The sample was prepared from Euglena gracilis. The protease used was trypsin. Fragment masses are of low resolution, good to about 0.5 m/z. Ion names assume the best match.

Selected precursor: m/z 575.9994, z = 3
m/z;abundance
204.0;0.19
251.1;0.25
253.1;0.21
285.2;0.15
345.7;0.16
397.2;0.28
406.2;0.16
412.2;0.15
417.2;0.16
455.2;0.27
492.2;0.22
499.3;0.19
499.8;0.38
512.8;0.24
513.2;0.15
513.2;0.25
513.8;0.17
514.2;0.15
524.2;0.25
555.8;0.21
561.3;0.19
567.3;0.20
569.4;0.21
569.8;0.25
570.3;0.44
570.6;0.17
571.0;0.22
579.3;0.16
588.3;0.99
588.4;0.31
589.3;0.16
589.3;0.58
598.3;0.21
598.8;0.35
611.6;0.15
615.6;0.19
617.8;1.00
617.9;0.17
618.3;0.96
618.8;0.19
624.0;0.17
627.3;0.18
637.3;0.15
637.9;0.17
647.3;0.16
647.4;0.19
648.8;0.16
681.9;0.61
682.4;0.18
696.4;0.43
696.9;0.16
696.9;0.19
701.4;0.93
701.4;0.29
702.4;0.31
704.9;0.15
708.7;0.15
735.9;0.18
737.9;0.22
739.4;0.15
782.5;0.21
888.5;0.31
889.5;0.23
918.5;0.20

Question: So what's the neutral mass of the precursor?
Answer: M = (m/z − 1.00728) × 3 = 1724.976 Da.

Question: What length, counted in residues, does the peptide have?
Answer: 16 amino acid residues.

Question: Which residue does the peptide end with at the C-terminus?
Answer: Lysine, i.e. K.

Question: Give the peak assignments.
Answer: 617.8 y12^2+; 588.3 y6; 701.4 y7; 681.9 y13^2+; 696.4 b13-18^2+; 598.8 b11^2+; 888.5 b8; 251.1 b2; 512.8 y10^2+; 492.2 b4; 569.4 y11^2+; 204.0 y2; 648.8 b12^2+

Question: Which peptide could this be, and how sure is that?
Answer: YSLKPIADHLGTLLGK
Probability correct: 0.99

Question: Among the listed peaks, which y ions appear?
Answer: y2, y6, y7, y10, y11, y12 and y13.

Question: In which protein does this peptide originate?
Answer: Phosphoglycerate kinase (PGKS, Q66PT2), residues 78 to 93.

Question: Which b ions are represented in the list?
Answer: b2, b4, b8, b11 and b12.

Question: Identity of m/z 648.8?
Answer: At m/z 648.8: b12^2+, corresponding to the first 12 residues (YSLKPIADHLGT), charge 2+.